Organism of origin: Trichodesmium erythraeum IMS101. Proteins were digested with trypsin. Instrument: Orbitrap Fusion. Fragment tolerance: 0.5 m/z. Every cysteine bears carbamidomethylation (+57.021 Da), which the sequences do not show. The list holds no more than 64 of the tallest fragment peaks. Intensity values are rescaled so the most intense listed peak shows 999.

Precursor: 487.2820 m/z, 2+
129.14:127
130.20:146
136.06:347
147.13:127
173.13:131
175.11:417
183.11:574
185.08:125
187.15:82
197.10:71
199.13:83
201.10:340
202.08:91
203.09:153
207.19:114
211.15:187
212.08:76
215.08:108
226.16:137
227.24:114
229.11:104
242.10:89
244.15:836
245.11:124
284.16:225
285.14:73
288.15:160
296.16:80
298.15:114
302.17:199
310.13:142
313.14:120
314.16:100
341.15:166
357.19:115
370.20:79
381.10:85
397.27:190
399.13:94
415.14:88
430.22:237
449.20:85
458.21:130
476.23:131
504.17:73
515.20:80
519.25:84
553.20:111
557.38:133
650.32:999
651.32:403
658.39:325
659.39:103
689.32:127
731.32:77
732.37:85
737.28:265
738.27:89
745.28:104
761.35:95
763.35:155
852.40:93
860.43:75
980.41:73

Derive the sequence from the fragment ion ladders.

From precursor m/z 487.2820 and charge 2+, the neutral mass comes to 972.549 Da.

Reading from the C-terminal end, the y series starts at water plus a proton (19.018):
y1 147.13: +128.11 = K/Q
y2 244.15: +97.02 = P
y3 357.19: +113.04 = L/I
y4 458.21: +101.02 = T
y5 557.38: +99.17 = V
y6 658.39: +101.01 = T
Spacing between the final y ion and MH+: 315.17 = a gap that may be E + W (this step gives no order)

From these steps alone: [315.17]TVTLP(K/Q). Any L could be I.

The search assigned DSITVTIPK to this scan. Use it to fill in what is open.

- DSI: calculated 315.143, observed 315.17
Peptide mass: 972.549 Da (calculated).

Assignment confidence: 0.99
Identified fragments:
m/z 129.14: y1-18
m/z 147.13: y1
m/z 175.11: a2
m/z 185.08: b2-18
m/z 203.09: b2
m/z 226.16: y2-18
m/z 244.15: y2
m/z 288.15: a3
m/z 298.15: b3-18
m/z 357.19: y3
m/z 399.13: b4-18
m/z 458.21: y4
m/z 557.38: y5
m/z 658.39: y6
m/z 659.39: y6+i